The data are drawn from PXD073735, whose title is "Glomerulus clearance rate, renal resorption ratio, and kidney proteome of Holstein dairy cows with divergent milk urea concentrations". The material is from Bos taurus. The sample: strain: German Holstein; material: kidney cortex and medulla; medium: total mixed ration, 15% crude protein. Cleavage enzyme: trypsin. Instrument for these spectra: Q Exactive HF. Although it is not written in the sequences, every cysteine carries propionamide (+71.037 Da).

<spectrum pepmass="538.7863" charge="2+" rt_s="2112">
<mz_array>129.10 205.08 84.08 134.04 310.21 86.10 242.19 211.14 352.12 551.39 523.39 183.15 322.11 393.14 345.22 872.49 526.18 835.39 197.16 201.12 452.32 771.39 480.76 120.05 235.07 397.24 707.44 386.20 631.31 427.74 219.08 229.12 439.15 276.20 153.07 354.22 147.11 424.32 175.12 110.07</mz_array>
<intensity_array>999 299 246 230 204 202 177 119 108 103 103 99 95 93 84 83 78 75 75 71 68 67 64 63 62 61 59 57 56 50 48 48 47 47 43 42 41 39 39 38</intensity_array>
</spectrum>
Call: KIPIVSSM[Oxidation]AD, 0.99
Modified residues: oxidation on M8
Formula: C46H81N11O16S
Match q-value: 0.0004
From protein: Na(+)/H(+) exchange regulatory cofactor NHE-RF3 (PDZK1, Q3T0X8)
Location: 466-475
Neutral mass: 1075.558 Da
Peptide ends: one end was not made by the enzyme
Stretches of unproven order: K1-I2, P3-I4
Assignments:
205.08	y2
84.08	imm(K-NH3)
134.04	y1
310.21	internal PIV
86.10	imm(L/I)
242.19	b2
352.12	y3
551.39	b5
523.39	a5
322.11	internal SSM[Oxidation]
393.14	internal SSM[Oxidation]A
872.49	b8
526.18	y5
835.39	y8
452.32	b4
771.39	y8-CH4SO
397.24	internal PIVS
707.44	b7-H2O
631.31	internal PIVSSM[Oxidation]
427.74	b8-H2O 2+
439.15	y4
276.20	b5 2+
354.22	b7-H2O 2+
424.32	a4